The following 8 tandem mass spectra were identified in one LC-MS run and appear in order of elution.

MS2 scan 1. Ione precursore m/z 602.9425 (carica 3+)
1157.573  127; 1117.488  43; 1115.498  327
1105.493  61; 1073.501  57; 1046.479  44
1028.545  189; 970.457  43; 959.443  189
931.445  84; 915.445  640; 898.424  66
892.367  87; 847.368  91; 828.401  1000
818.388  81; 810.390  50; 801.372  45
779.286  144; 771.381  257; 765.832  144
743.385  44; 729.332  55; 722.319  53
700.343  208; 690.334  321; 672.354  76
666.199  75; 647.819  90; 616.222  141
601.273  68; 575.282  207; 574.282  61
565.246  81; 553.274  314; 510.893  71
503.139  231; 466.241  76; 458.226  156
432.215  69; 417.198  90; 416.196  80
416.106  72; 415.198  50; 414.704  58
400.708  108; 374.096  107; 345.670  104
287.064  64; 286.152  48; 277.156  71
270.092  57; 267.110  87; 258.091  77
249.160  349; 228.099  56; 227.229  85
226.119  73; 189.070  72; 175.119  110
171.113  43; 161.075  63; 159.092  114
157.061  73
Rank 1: LYSC[+45.9877]HELPQHSYQR, 90%
Marked peaks: 175.119 = y1, 466.241 = y3, 553.274 = y4, 690.334 = y5, 345.670 = y5²⁺, 818.388 = y6, 915.445 = y7, 458.226 = y7²⁺, 1157.573 = y9, 647.819 = y10²⁺, 722.319 = y11²⁺, 765.832 = y12²⁺, 510.893 = y12³⁺, 847.368 = y13²⁺, 565.246 = y13³⁺, 277.156 = b2, 779.286 = b6, 892.367 = b7, 1117.488 = b9, 286.152 = y2-NH3, 801.372 = y6-NH3, 898.424 = y7-NH3, 249.160 = a2, 226.119 = internal PQ, 267.110 = internal HE, 287.064 = internal C[+45.9877]H, 374.096 = internal SC[+45.9877]H, 416.106 = internal C[+45.9877]HE, 503.139 = internal SC[+45.9877]HE

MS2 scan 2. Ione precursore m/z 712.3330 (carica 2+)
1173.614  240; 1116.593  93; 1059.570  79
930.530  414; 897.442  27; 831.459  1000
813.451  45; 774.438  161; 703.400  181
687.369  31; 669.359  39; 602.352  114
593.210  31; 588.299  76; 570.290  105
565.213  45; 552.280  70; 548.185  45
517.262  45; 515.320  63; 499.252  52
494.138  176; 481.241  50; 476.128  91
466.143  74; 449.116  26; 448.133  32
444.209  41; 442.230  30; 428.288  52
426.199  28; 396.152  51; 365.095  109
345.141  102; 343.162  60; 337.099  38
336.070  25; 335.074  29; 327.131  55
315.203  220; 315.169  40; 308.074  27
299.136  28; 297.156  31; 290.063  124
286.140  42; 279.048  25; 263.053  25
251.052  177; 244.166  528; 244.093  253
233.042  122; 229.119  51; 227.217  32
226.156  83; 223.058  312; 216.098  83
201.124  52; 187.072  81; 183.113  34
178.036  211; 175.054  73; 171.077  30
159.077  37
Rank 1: C[+45.9877]TGGEVGATSSLAPK, 90%
Marked peaks: 244.166 = y2, 315.203 = y3, 428.288 = y4, 515.320 = y5, 602.352 = y6, 703.400 = y7, 774.438 = y8, 831.459 = y9, 930.530 = y10, 1059.570 = y11, 1116.593 = y12, 1173.614 = y13, 251.052 = b2, 308.074 = b3, 365.095 = b4, 494.138 = b5, 593.210 = b6, 226.156 = y2-H2O, 813.451 = y9-H2O, 233.042 = b2-H2O, 290.063 = b3-H2O, 476.128 = b5-H2O, 223.058 = a2, 337.099 = a4, 466.143 = a5, 565.213 = a6, 159.077 = internal TG, 183.113 = internal SL-H2O, 187.072 = internal GE, 201.124 = internal SL, 216.098 = internal TGG, 229.119 = internal EV, 244.093 = internal GGE, 286.140 = internal GEV, 343.162 = internal GGEV, 345.141 = internal TGGE

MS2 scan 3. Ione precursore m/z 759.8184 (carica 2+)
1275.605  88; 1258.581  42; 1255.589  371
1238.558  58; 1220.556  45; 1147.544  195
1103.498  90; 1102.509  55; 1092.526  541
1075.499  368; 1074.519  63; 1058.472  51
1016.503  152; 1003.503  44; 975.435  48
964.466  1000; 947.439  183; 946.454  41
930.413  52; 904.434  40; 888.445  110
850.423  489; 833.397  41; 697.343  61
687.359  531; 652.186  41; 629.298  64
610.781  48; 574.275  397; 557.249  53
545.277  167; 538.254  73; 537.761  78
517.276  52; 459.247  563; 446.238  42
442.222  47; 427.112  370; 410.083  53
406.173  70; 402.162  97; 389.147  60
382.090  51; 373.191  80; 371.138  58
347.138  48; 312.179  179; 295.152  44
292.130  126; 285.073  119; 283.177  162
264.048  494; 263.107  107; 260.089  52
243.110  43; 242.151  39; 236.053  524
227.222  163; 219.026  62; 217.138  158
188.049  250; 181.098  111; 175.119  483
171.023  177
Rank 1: NC[+45.9877]YQNYLDFHR, 90%
Marked peaks: 175.119 = y1, 312.179 = y2, 459.247 = y3, 574.275 = y4, 687.359 = y5, 850.423 = y6, 964.466 = y7, 1092.526 = y8, 1255.589 = y9, 264.048 = b2, 427.112 = b3, 295.152 = y2-NH3, 442.222 = y3-NH3, 557.249 = y4-NH3, 833.397 = y6-NH3, 946.454 = y7-H2O, 947.439 = y7-NH3, 1074.519 = y8-H2O, 1075.499 = y8-NH3, 537.761 = y8-H2O²⁺, 538.254 = y8-NH3²⁺, 1238.558 = y9-NH3, 410.083 = b3-NH3, 652.186 = b5-NH3, 236.053 = a2, 243.110 = internal QN, 292.130 = internal YQ, 406.173 = internal YQN

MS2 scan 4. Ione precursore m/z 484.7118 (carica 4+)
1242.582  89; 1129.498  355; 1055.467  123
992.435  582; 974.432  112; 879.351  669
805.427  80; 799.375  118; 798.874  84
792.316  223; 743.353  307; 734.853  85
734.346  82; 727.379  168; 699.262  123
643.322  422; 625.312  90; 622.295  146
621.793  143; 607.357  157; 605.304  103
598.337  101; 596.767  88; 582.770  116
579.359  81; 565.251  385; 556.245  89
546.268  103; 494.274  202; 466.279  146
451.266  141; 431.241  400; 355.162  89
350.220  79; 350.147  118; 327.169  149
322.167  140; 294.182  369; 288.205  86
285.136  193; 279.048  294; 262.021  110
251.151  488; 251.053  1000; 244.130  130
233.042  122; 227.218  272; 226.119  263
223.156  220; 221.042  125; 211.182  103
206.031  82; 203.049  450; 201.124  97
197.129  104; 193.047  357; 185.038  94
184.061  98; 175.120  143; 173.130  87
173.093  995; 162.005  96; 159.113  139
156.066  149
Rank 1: TAC[+45.9877]EGSVLHLSC[+45.9877]PDHFK, 90%
Marked peaks: 294.182 = y2, 431.241 = y3, 546.268 = y4, 643.322 = y5, 322.167 = y5²⁺, 792.316 = y6, 879.351 = y7, 992.435 = y8, 1129.498 = y9, 565.251 = y9²⁺, 1242.582 = y10, 621.793 = y10²⁺, 743.353 = y13²⁺, 173.093 = b2, 625.312 = y5-H2O, 974.432 = y8-H2O, 556.245 = y9-H2O²⁺, 734.346 = y13-H2O²⁺, 798.874 = y14-H2O²⁺, 173.130 = internal LS-CO, 193.047 = internal AC[+45.9877]-CO, 201.124 = internal LS, 221.042 = internal AC[+45.9877], 223.156 = internal LH-CO, 226.119 = internal GSV-H2O, 244.130 = internal GSV, 251.053 = internal C[+45.9877]E-CO, 251.151 = internal LH, 279.048 = internal C[+45.9877]E, 285.136 = internal HF, 350.147 = internal PDH, 350.220 = internal VLH, 451.266 = internal LHLS, 622.295 = y10²⁺+i, 734.853 = y13-H2O²⁺+i, 799.375 = y14-H2O²⁺+i

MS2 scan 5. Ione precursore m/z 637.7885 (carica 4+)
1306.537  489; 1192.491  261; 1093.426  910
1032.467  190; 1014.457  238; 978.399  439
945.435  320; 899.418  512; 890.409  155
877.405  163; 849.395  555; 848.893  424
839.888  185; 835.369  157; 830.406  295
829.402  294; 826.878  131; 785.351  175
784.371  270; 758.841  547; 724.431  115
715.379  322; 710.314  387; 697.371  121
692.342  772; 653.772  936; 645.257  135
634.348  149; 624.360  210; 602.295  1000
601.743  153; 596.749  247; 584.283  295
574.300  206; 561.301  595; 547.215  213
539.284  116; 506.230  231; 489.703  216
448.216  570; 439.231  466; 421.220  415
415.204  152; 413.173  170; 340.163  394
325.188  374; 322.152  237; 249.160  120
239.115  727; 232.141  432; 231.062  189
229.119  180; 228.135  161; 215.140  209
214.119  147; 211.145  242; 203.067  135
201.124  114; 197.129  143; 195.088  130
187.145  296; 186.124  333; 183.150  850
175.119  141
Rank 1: THTVYIDDSPINVDC[+45.9877]HMISEGR, 90%
Marked peaks: 175.119 = y1, 232.141 = y2, 448.216 = y4, 561.301 = y5, 692.342 = y6, 829.402 = y7, 415.204 = y7²⁺, 978.399 = y8, 489.703 = y8²⁺, 1093.426 = y9, 547.215 = y9²⁺, 1192.491 = y10, 596.749 = y10²⁺, 1306.537 = y11, 653.772 = y11²⁺, 710.314 = y12²⁺, 758.841 = y13²⁺, 506.230 = y13³⁺, 239.115 = b2, 340.163 = b3, 439.231 = b4, 602.295 = b5, 715.379 = b6, 830.406 = b7, 945.435 = b8, 1032.467 = b9, 645.257 = y11-NH3²⁺, 322.152 = b3-H2O, 421.220 = b4-H2O, 584.283 = b5-H2O, 697.371 = b6-H2O, 1014.457 = b9-H2O, 574.300 = a5, 183.150 = internal PI-CO, 186.124 = internal NV-CO, 201.124 = internal TV, 203.067 = internal DS, 211.145 = internal PI, 214.119 = internal NV, 228.135 = internal IN, 229.119 = internal ID, 231.062 = internal DD, 325.188 = internal PIN, 539.284 = internal PINVD

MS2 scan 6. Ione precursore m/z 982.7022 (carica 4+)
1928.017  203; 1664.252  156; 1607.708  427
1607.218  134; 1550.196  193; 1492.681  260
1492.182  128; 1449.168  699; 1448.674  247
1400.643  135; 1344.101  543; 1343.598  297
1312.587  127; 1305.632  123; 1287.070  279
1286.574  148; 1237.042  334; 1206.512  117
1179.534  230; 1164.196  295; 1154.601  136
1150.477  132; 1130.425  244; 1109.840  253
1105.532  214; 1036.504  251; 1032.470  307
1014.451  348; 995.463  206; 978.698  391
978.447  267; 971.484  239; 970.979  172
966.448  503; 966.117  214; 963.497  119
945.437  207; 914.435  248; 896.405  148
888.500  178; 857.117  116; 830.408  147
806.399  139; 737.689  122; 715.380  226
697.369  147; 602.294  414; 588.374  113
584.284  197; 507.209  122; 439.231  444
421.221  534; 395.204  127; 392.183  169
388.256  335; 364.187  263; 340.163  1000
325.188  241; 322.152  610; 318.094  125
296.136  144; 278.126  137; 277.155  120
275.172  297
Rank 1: THTVYIDDSPINVDC[+45.9877]HMISEGREDEHGGWTVIQK, 90%
Marked peaks: 275.172 = y2, 388.256 = y3, 588.374 = y5, 888.500 = y8, 1154.601 = y10, 806.399 = y14²⁺, 914.435 = y16²⁺, 970.979 = y17²⁺, 1036.504 = y18²⁺, 1179.534 = y20²⁺, 1237.042 = y21²⁺, 1286.574 = y22²⁺, 1343.598 = y23²⁺, 1448.674 = y25²⁺, 966.117 = y25³⁺, 1492.182 = y26²⁺, 1607.218 = y28²⁺, 340.163 = b3, 439.231 = b4, 602.294 = b5, 715.380 = b6, 830.408 = b7, 945.437 = b8, 1032.470 = b9, 322.152 = b3-H2O, 421.221 = b4-H2O, 584.284 = b5-H2O, 697.369 = b6-H2O, 1014.451 = b9-H2O, 978.447 = prec-NH3⁴⁺, 277.155 = internal YI, 318.094 = internal DDS, 325.188 = internal PIN, 364.187 = internal TVY, 392.183 = internal YID, 507.209 = internal YIDD, 966.448 = y25³⁺+i, 971.484 = y17²⁺+i, 978.698 = prec-NH3⁴⁺+i, 1287.070 = y22²⁺+i, 1344.101 = y23²⁺+i, 1449.168 = y25²⁺+i, 1492.681 = y26²⁺+i, 1607.708 = y28²⁺+i

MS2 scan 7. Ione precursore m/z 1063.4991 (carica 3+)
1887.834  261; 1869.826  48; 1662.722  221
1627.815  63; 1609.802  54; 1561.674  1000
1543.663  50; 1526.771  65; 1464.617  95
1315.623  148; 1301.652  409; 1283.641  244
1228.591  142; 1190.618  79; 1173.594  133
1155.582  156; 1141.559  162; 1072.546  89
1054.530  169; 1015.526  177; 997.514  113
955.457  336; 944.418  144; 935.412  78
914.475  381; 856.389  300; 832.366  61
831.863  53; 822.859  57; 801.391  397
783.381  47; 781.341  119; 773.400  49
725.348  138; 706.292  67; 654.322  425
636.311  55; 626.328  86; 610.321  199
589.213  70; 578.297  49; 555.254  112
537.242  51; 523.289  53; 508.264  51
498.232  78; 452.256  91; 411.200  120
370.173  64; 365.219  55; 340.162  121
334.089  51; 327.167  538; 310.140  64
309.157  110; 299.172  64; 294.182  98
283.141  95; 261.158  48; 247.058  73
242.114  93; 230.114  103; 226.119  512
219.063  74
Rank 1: TTHASGVFLTGTQPQTPC[+45.9877]SSSVVMDSASAFK, 90%
Marked peaks: 294.182 = y2, 365.219 = y3, 452.256 = y4, 523.289 = y5, 610.321 = y6, 725.348 = y7, 856.389 = y8, 955.457 = y9, 1054.530 = y10, 1141.559 = y11, 1228.591 = y12, 1315.623 = y13, 1464.617 = y14, 1561.674 = y15, 781.341 = y15²⁺, 1662.722 = y16, 831.863 = y16²⁺, 1887.834 = y18, 944.418 = y18²⁺, 340.162 = b3, 411.200 = b4, 498.232 = b5, 555.254 = b6, 654.322 = b7, 801.391 = b8, 914.475 = b9, 1015.526 = b10, 508.264 = b10²⁺, 1072.546 = b11, 1173.594 = b12, 1301.652 = b13, 1526.771 = b15, 1627.815 = b16, 1543.663 = y15-H2O, 822.859 = y16-H2O²⁺, 1869.826 = y18-H2O, 935.412 = y18-H2O²⁺, 537.242 = b6-H2O, 636.311 = b7-H2O, 783.381 = b8-H2O, 997.514 = b10-H2O, 1155.582 = b12-H2O, 578.297 = b12-H2O²⁺, 1283.641 = b13-H2O, 1609.802 = b16-H2O, 626.328 = a7, 773.400 = a8, 219.063 = internal PC[+45.9877]-CO, 226.119 = internal QP, 230.114 = internal TQ, 247.058 = internal PC[+45.9877], 261.158 = internal FL, 309.157 = internal TQP-H2O, 327.167 = internal TQP, 334.089 = internal PC[+45.9877]S, 832.366 = y16²⁺+i

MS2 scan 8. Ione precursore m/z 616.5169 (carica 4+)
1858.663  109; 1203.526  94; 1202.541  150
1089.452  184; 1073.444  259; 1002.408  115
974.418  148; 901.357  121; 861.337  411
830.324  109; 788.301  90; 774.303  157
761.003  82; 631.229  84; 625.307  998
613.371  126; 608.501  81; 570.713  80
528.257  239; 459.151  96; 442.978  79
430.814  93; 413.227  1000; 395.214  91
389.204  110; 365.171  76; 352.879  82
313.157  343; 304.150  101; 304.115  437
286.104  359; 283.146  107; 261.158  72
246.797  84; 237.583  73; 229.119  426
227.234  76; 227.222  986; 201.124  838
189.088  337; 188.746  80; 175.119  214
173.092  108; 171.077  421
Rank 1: STDIATAC[+45.9877]EHSVLDLSC[+45.9877]PDHTR, 90%
Marked peaks: 175.119 = y1, 413.227 = y3, 528.257 = y4, 625.307 = y5, 313.157 = y5²⁺, 774.303 = y6, 861.337 = y7, 974.418 = y8, 1089.452 = y9, 1202.541 = y10, 189.088 = b2, 304.115 = b3, 395.214 = y3-H2O, 304.150 = y5-H2O²⁺, 171.077 = b2-H2O, 286.104 = b3-H2O, 173.092 = internal AT, 201.124 = internal LS, 229.119 = internal DI

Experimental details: Source species: Danio rerio. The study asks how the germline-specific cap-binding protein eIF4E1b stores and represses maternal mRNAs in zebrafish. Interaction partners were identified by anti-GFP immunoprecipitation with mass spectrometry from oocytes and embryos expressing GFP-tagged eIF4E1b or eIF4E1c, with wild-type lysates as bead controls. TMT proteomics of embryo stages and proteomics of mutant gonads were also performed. Proteins were digested with trypsin. Precursor fragmentation: HCD.